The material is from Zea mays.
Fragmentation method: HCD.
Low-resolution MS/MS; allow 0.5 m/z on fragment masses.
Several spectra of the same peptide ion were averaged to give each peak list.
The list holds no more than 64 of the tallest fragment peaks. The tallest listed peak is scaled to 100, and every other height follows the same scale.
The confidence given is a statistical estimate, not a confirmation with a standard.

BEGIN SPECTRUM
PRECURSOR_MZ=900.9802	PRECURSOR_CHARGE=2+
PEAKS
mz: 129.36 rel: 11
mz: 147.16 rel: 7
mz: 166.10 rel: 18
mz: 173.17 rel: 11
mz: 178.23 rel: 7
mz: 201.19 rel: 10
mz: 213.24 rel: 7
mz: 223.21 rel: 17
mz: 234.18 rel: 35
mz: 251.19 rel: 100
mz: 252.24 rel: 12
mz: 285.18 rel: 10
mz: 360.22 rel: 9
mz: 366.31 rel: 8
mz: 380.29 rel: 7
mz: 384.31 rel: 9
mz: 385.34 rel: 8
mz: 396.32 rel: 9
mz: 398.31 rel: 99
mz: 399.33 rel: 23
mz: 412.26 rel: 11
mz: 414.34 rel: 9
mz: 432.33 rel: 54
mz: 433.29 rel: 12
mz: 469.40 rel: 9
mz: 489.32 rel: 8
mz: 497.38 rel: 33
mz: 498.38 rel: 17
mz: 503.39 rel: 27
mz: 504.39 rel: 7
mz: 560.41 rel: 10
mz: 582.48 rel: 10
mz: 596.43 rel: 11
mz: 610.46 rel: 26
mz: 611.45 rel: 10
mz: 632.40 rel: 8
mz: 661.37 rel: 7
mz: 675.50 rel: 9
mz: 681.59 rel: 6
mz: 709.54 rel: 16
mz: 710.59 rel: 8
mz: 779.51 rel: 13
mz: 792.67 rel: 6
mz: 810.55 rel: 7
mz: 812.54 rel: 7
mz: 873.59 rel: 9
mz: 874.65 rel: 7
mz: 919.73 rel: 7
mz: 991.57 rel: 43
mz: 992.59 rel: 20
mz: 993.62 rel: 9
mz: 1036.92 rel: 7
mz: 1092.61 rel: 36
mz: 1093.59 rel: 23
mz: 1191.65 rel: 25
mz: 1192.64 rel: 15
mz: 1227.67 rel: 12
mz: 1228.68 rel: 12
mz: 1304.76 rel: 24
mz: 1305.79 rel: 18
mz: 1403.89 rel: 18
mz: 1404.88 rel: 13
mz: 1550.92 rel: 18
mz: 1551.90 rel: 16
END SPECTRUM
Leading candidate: LHFVLVTPDFEAPTSK [0.99]
Theoretical neutral mass: 1799.9458 Da
Backbone bonds with an ion: 12 of 15
Marked peaks:
ion	m/z
y1	147.16
a2	223.21
y2	234.18
b2	251.19
b3-H2O	380.29
b3	398.31
b3 isotope	399.33
y4-H2O	414.34
y4	432.33
y4 isotope	433.29
a4	469.40
b4	497.38
y5	503.39
y5 isotope	504.39
a5	582.48
y11^2	596.43
b5	610.46
b5 isotope	611.45
y6	632.40
a6	681.59
b6	709.54
b6 isotope	710.59
y7	779.51
b7-H2O	792.67
b7	810.55
y9	991.57
y9 isotope	992.59
y10	1092.61
y10 isotope	1093.59
y11	1191.65
y11 isotope	1192.64
y12	1304.76
y12 isotope	1305.79
y13	1403.89
y13 isotope	1404.88
y14	1550.92
y14 isotope	1551.90